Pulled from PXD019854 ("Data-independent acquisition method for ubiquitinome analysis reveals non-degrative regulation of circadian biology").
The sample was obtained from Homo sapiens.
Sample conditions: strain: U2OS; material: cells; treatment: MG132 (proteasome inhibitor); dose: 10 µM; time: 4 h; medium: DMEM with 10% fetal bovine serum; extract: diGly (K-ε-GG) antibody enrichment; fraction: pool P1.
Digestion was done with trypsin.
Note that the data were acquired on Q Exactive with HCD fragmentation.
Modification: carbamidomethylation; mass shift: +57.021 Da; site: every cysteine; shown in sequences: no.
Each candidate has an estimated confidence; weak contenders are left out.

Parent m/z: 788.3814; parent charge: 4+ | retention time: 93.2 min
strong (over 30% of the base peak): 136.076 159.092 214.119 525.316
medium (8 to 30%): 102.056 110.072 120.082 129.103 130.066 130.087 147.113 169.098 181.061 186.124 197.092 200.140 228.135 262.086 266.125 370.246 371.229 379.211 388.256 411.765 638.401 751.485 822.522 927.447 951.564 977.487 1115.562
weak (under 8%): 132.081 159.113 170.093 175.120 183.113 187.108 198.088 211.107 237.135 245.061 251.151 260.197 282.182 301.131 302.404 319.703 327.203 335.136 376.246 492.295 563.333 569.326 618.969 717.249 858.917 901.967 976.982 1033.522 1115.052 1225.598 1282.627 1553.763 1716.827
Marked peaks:
| m/z | ion |
|---|---|
| 214.119 | b2 |
| 159.092 | immonium W |
| 525.316 | y4 |
| 136.076 | immonium Y |
| 110.072 | immonium H |
| 822.522 | y7 |
| 638.401 | y5 |
| 200.140 | int. NI-CO |
| 197.092 | b2-NH3 |
| 751.485 | y6 |
| 262.086 | int. NM[Oxidation] |
| 266.125 | int. HQ |
| 102.056 | immonium E |
| 228.135 | int. NI |
| 388.256 | y3 |
| 927.447 | y15^2 |
| 951.564 | y8 |
| 147.113 | y1 |
| 379.211 | int. IHQ |
| 186.124 | a2 |
| 370.246 | y3-H2O |
| 130.087 | y1-NH3 |
| 371.229 | y3-NH3 |
| 1115.562 | y18^2 isotope |
| 977.487 | y16^2 isotope |
| 129.103 | y1-H2O |
| 411.765 | y7^2 |
| 327.203 | b3 |
| 260.197 | y2 |
| 335.136 | int. NGY |
| 301.131 | int. HY |
| 492.295 | int. LIHQ |
| 569.326 | y9^2 |
| 1115.052 | y18^2 |
| 1553.763 | y13 |
| 251.151 | int. IH |
| 319.703 | y5^2 |
| 858.917 | y14^2 |
| 237.135 | int. VH |
| 1033.522 | y17^2 |
| 376.246 | y6^2 |
| 976.982 | y16^2 |
| 1716.827 | y14 |
Call: VNINM[Oxidation]NGYYIVHYADDDWEALIHQLK, probability 99%
Modified residues: oxidation on M5; Molecular formula: C143H208N36O43S; Calculated mass: 3149.4917 Da; Mass error: +1.5 ppm; Backbone bonds with an ion: 17 of 25; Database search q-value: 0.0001; Protein: Leucyl-cystinyl aminopeptidase (LNPEP, Q9UIQ6); Position in protein: 692-717; Protein's organism: Homo sapiens; Residues whose order the peaks leave open: V1-N2, N4-Y8, A14-D17